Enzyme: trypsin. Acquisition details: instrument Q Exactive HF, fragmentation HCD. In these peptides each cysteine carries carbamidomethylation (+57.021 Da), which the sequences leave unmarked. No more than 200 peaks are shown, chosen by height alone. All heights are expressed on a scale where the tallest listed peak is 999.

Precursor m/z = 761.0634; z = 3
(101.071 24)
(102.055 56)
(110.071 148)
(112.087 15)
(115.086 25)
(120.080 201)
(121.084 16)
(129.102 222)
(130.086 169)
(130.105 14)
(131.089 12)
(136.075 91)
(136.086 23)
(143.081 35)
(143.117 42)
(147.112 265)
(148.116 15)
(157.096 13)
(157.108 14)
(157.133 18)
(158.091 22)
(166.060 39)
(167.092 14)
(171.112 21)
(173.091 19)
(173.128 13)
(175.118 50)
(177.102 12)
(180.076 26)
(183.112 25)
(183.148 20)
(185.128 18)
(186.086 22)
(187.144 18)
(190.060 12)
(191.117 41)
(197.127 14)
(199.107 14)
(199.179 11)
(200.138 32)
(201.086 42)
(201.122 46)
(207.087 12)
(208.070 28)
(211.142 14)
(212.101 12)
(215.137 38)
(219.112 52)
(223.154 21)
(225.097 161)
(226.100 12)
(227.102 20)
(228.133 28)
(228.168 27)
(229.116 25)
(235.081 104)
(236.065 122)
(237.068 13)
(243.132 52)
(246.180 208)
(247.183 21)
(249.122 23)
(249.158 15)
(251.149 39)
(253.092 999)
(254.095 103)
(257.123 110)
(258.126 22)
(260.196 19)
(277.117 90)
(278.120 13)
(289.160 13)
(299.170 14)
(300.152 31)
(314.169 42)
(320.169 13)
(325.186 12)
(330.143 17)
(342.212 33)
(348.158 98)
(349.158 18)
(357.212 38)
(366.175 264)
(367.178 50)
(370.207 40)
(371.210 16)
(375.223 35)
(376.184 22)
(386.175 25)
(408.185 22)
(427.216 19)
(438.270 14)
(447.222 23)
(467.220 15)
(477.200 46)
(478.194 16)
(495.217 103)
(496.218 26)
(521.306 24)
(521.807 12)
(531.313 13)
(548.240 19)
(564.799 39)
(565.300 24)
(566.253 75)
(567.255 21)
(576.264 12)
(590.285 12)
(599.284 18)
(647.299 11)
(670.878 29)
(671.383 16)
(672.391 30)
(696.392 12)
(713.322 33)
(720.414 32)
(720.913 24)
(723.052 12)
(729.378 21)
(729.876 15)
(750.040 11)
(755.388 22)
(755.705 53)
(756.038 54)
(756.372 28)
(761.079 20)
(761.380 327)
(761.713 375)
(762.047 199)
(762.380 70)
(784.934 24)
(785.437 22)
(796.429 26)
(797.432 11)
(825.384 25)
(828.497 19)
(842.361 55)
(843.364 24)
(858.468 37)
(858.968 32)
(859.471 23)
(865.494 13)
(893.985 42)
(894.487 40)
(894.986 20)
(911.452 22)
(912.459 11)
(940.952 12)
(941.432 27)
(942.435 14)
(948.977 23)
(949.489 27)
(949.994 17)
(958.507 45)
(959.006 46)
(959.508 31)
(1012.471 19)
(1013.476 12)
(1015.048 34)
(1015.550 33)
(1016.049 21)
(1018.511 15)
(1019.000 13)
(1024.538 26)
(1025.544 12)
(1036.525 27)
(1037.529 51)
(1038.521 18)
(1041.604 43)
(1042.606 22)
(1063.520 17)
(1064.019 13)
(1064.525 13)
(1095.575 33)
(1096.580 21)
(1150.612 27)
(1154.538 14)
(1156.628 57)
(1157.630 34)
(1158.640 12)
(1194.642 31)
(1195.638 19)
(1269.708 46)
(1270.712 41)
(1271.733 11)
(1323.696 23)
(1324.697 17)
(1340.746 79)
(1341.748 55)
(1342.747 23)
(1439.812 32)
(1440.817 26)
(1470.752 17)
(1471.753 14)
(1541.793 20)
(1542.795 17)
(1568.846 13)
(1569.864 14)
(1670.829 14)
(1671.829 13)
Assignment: DHLEAFEVALDNVRPTVEVK - confident, 99%
Modifications: none
Theoretical neutral mass: 2280.1750 Da
Cleavages seen: 15 of 19
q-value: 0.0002
Measured neutral mass: 2280.168 Da
Stretches of unproven order: D1-H2, N12-V13, P15-V17
Peak assignments:
102.06 → immonium E
110.07 → immonium H
112.09 → immonium R-NH3
120.08 → immonium F
121.08 → immonium F M+1
129.10 → y1-H2O
130.09 → y1-NH3
130.11 → y1-H2O M+1
131.09 → y1-NH3 M+1
143.12 → internal-VA-CO
147.11 → y1
148.12 → y1 M+1
157.13 → internal-AL-CO
171.11 → internal-VA
173.09 → internal-EA-CO
173.13 → internal-TV-CO
183.11 → internal-TV-H2O
185.13 → internal-AL
191.12 → internal-AF-CO
199.11 → internal-PT
201.09 → internal-EA
201.12 → internal-TV
215.14 → internal-LE-CO
219.11 → internal-AF
223.15 → internal-HL-CO
225.10 → a2
226.10 → a2 M+1
228.17 → y2-H2O
229.12 → internal-EV
235.08 → b2-H2O
243.13 → internal-LE
246.18 → y2
247.18 → y2 M+1
249.12 → internal-FE-CO
251.15 → internal-HL
253.09 → b2
254.10 → b2 M+1
277.12 → internal-FE
278.12 → internal-FE M+1
300.15 → internal-EVA
314.17 → internal-LEA
348.16 → b6-H2O 2+
357.21 → y3-H2O
366.18 → b3
367.18 → b3 M+1
375.22 → y3
376.18 → internal-FEV
427.22 → internal-PTVE
447.22 → internal-AFEV
467.22 → a4
477.20 → internal-EAFE
495.22 → b4
496.22 → b4 M+1
521.31 → y9 2+
521.81 → y9 2+ M+1
548.24 → b5-H2O
566.25 → b5
567.26 → b5 M+1
670.88 → y12 2+
671.38 → y12 2+ M+1
672.39 → y6
713.32 → b6
720.41 → y13 2+
720.91 → y13 2+ M+1
755.39 → precursor-NH3 3+
784.93 → y14 2+
785.44 → y14 2+ M+1
828.50 → y7
842.36 → b7
843.36 → b7 M+1
858.47 → y15 2+
858.97 → y15 2+ M+1
859.47 → y15 2+ M+2
893.99 → y16 2+
894.49 → y16 2+ M+1
894.99 → y16 2+ M+2
941.43 → b8
942.44 → b8 M+1
958.51 → y17 2+
959.01 → y17 2+ M+1
959.51 → y17 2+ M+2
1012.47 → b9
1013.48 → b9 M+1
1015.05 → y18 2+
1015.55 → y18 2+ M+1
1016.05 → y18 2+ M+2
1018.51 → b18 2+
1041.60 → y9
1042.61 → y9 M+1
1156.63 → y10
1157.63 → y10 M+1
1158.64 → y10 M+2
1269.71 → y11
1270.71 → y11 M+1
1340.75 → y12
1341.75 → y12 M+1
1342.75 → y12 M+2
1439.81 → y13
1440.82 → y13 M+1
1568.85 → y14